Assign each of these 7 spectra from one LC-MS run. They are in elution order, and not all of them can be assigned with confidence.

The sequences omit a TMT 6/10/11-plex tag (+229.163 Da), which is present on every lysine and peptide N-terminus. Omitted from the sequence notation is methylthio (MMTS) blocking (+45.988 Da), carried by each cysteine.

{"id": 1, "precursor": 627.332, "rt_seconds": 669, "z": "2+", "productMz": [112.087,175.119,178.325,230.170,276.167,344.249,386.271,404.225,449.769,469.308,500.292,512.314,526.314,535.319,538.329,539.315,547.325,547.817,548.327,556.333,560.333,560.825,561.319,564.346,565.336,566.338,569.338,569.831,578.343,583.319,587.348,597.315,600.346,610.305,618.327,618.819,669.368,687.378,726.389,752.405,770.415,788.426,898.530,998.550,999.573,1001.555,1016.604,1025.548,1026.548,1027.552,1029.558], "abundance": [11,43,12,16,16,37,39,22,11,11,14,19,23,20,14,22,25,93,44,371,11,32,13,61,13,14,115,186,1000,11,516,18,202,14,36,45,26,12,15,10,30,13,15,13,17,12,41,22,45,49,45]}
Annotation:
mz,ion
175.119,y1
276.167,y2
404.225,y3
600.346,y5
386.271,b1
583.319,y5-17
669.368,y6-98
770.415,y7-98
469.308,b2-18
578.343,prec-98^2
618.327,prec-18^2
618.819,prec-17^2
112.087,imm. R-17
230.170,intact tag
Likeliest peptide: RTS[Phospho]PVQTR (0.75) / RT[Phospho]SPVQTR (0.25)
Localization is not certain.
Protein match: FAS-associated factor 1 (Faf1, P54731)
Location: 267-274

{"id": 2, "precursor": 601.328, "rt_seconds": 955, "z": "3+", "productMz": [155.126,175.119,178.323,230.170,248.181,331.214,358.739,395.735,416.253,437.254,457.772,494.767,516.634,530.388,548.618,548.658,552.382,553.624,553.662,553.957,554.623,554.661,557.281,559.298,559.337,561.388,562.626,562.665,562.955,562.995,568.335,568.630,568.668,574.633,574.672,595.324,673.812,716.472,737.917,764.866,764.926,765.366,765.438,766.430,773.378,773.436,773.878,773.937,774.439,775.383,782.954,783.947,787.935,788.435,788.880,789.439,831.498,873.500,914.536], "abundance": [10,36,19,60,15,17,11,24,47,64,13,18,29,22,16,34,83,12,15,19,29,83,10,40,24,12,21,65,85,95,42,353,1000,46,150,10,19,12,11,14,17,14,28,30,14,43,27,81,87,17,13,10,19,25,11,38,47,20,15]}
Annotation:
mz,ion
175.119,y1
331.214,y3^2
395.735,y4^2
716.472,b2
358.739,b2^2
831.498,b3
416.253,b3^2
773.436,y4-17
873.500,y5-98
437.254,y5-98^2
494.767,y6-98^2
914.536,b4-98
457.772,b4-98^2
765.438,b7-98^2
568.668,prec-98^3
595.324,prec-18^3
230.170,intact tag
Likeliest peptide: KEDT[Phospho]EKER (0.99)
Modifications: phosphorylation on T4
Order not fixed by the main ion series: K1-E2, K6-E7

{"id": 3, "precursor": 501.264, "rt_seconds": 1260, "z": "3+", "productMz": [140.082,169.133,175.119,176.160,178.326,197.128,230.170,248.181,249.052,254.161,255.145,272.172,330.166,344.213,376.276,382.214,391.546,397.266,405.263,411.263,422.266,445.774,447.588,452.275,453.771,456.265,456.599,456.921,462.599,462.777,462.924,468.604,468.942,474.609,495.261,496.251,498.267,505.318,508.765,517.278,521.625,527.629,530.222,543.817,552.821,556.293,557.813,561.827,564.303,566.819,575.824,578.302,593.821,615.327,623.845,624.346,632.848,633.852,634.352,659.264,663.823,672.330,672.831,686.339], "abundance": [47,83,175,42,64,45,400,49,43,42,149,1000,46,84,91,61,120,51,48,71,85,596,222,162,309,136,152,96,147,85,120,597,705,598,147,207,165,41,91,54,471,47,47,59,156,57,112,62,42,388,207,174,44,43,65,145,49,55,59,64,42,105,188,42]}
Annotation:
mz,ion
330.166,y3
422.266,y5^2
530.222,b2
659.264,b3
508.765,b4^2
578.302,b5-17^2
468.604,prec-98^3
495.261,prec-18^3
230.170,intact tag
468.942,prec-98^3 M+1
Likeliest peptide: Y[Phospho]GEKRPVD (0.90)
Modifications: phosphorylation on Y1
Protein match: Ubiquitin-conjugating enzyme E2 L3 (Ube2l3, P68037)
Location: 147-154
Order not fixed by the main ion series: Y1-G2, P6-D8

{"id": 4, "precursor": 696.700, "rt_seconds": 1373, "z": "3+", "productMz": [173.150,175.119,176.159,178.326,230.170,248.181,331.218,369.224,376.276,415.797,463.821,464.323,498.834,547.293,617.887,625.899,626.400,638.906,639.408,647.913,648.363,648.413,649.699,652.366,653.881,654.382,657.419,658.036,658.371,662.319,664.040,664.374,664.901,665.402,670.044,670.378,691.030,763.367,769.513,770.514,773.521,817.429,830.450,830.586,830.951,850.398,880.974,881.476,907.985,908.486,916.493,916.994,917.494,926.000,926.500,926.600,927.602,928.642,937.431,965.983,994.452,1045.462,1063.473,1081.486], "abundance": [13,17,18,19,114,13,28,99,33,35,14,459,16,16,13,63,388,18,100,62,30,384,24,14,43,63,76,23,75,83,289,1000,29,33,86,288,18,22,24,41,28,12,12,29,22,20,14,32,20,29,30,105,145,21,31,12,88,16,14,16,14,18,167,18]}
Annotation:
mz,ion
376.276,y1
830.586,y3
415.797,y3^2
464.323,y4^2
331.218,b1
547.293,b3
662.319,b4
763.367,b5
850.398,b6
937.431,b7
994.452,b8
498.834,y5-98^2
664.901,y9-98^2
830.450,y12-98^2
1063.473,b9-98
664.040,prec-98^3
691.030,prec-17^3
230.170,intact tag
665.402,y9-98^2 M+1
830.951,y12-98^2 M+1
Likeliest peptide: TSEDTSSGS[Phospho]PPKK (0.99)
Modifications: phosphorylation on S9
Protein match: Apoptosis inhibitor 5 (Api5, O35841)
Location: 456-468
Order not fixed by the main ion series: S2-E3, P11-K12

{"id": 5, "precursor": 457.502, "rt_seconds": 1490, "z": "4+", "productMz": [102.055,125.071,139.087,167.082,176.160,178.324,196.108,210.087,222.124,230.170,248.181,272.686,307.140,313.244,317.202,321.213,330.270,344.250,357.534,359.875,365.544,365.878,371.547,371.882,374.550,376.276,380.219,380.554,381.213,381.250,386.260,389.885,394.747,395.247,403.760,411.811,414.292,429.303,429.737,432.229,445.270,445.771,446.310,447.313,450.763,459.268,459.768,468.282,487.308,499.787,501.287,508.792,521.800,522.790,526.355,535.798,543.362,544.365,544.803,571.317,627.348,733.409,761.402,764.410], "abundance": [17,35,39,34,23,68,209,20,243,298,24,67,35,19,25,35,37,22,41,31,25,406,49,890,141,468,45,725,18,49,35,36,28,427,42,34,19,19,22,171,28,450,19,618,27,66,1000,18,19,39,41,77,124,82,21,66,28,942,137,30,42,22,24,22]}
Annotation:
mz,ion
376.276,y1
447.313,y2
544.365,y3
272.686,y3^2
321.213,y4^2
317.202,b1
432.229,b2
395.247,b3^2
459.768,b4^2
429.303,y2-18
526.355,y3-18
450.763,b4-18^2
501.287,b5-98^2
544.803,b6-98^2
487.308,int(KE)
102.055,imm. E
230.170,intact tag
Likeliest peptide: SDKET[Phospho]SPPAK (0.70) / SDKETS[Phospho]PPAK (0.25)
Localization is not certain.
Protein match: Xin actin-binding repeat-containing protein 2 (Xirp2, Q4U4S6)
Location: 152-161

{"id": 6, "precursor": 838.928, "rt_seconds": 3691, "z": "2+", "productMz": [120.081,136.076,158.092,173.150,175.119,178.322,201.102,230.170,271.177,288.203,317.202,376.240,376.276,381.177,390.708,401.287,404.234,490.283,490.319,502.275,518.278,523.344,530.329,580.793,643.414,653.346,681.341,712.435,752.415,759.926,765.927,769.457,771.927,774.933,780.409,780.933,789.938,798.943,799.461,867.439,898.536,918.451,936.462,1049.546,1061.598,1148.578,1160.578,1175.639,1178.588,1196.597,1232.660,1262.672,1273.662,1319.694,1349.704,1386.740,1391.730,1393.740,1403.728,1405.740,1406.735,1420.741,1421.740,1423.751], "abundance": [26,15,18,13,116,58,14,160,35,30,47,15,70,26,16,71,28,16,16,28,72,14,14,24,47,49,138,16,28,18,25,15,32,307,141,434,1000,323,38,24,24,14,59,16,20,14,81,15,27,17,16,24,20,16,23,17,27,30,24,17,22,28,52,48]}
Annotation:
mz,ion
175.119,y1
288.203,y2
401.287,y3
530.329,y4
643.414,y5
317.202,b1
404.234,b2
518.278,b3
681.341,b4
780.409,b5
867.439,b6
158.092,y1-17
271.177,y2-17
712.435,y6-98
799.461,y7-98
898.536,y8-98
1061.598,y9-98
1175.639,y10-98
1262.672,y11-98
936.462,b7-98
1049.546,b8-98
1178.588,b9-98
376.240,a2
490.283,a3
653.346,a4
752.415,a5
789.938,prec-98^2
136.076,imm. Y
230.170,intact tag
Likeliest peptide: SSNYVSS[Phospho]LEILR (0.99)
Modifications: phosphorylation on S7
Protein match: Titin (Ttn, A2ASS6)
Location: 4394-4405
Order not fixed by the main ion series: none

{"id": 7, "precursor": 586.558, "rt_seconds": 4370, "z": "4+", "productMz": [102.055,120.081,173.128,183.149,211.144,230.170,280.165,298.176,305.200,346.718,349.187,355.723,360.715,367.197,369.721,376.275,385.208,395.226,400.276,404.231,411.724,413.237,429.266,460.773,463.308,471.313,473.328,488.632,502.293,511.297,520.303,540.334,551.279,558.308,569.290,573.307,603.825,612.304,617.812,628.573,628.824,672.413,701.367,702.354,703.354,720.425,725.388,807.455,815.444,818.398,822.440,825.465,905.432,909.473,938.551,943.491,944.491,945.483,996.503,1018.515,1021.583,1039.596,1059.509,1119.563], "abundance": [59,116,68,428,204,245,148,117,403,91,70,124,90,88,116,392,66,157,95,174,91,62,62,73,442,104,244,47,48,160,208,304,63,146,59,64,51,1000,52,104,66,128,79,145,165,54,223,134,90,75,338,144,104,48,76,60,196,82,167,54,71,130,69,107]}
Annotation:
mz,ion
376.275,y1
463.308,y2
612.304,y3
725.388,y4
822.440,y5
411.724,y5^2
909.473,y6
996.503,y7
603.825,y9^2
400.276,b2
471.313,b3
540.334,b4-98
818.398,b6-18
825.465,b7-98
905.432,b7-18
938.551,b8-98
1018.515,b8-18
1039.596,b9-98
1119.563,b9-18
183.149,int(PI-28)
211.144,int(PI)
280.165,int(PIS-18)
298.176,int(PIS)
385.208,int(PISS)
230.170,intact tag
Likeliest peptide: GLAS[Phospho]PTSITPISSPLCSK (0.99)
Modifications: phosphorylation on S4
Protein match: Supervillin (Svil, Q8K4L3)
Location: 1178-1195
Order not fixed by the main ion series: G1-L2, S4-T9, P10-I11

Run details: The material is from Mus musculus. Recorded for this sample: strain: C57BL/6J; material: quadriceps muscle; extract: TiO2 phosphopeptide enrichment (acetyl-lysine flow-through); sex: male; mixed groups: young, aged, aged + Corylin, pooled reference. Protein cleavage by trypsin. Note that the instrument was Orbitrap Fusion Lumos.